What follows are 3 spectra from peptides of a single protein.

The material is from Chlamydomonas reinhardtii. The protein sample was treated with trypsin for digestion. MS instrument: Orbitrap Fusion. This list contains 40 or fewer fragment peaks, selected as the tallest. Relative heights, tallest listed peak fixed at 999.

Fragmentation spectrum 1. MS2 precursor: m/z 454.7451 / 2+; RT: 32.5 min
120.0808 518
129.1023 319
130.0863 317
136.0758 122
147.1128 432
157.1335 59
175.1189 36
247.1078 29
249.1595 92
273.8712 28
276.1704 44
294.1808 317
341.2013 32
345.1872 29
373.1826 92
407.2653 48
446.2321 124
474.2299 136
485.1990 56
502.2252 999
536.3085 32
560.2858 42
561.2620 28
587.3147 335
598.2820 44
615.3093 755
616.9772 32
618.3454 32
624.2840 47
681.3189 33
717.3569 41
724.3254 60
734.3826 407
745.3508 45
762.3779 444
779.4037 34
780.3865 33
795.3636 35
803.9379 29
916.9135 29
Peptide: RSEEIFK
Match probability: 0.99
Not ruled out: none in contention
Annotation: 120.08 F immonium, 129.10 y1-H2O, 130.09 y1-NH3, 147.11 y1, 276.17 y2-H2O, 294.18 y2, 345.19 a3, 373.18 b3, 407.27 y3, 446.23 precursor-NH3++, 474.23 a4, 485.20 b4-NH3, 502.23 b4, 536.31 y4, 587.31 a5, 598.28 b5-NH3, 615.31 b5, 734.38 a6, 745.35 b6-NH3, 762.38 b6

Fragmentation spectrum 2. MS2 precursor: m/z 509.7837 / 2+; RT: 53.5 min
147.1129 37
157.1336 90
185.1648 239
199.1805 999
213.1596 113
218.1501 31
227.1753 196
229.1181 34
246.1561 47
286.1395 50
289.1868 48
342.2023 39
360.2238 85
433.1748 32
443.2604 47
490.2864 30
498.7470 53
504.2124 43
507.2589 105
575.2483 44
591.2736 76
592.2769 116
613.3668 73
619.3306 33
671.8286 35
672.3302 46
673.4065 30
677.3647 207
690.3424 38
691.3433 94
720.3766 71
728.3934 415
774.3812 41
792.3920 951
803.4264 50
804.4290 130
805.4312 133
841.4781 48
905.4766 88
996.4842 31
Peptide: LIDGIM[+15.9949]AAAK
Match probability: 0.99
Not ruled out: none in contention
Annotation: 147.11 y1, 199.18 a2, 218.15 y2, 227.18 b2, 229.12 internal-ID, 286.14 internal-IDG, 289.19 y3, 342.20 b3, 360.22 y4, 433.17 internal-DGIM[+15.9949], 443.26 y5-CH4SO, 507.26 y5, 613.37 y7-CH4SO, 677.36 y7, 728.39 y8-CH4SO, 774.38 y8-H2O, 792.39 y8, 841.48 y9-CH4SO, 905.48 y9

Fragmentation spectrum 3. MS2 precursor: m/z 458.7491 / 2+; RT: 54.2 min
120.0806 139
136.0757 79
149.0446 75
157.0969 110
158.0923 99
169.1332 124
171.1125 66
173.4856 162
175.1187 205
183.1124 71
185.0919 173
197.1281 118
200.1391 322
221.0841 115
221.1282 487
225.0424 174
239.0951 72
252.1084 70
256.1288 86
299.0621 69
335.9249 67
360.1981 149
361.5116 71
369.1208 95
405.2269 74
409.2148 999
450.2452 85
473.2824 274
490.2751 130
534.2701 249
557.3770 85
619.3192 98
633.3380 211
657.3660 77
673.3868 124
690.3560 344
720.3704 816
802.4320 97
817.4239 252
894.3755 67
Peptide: VPSVEMVR
Match probability: 0.99
Not ruled out: none in contention
Annotation: 157.10 internal-PS-CO, 158.09 y1-NH3, 169.13 a2, 175.12 y1, 185.09 internal-PS, 197.13 b2, 405.23 y3, 409.21 y7++, 534.27 y4, 633.34 y5, 720.37 y6, 817.42 y7

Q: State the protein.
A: Glutamate-1-semialdehyde 2,1-aminomutase, chloroplastic (GSA, Q39566).

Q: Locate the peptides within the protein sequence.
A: RSEEIFK (41-47), VPSVEMVR (141-148), LIDGIMAAAK (369-378).

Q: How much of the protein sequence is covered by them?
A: The sequence coverage is 25 of 463 residues, equal to 5%.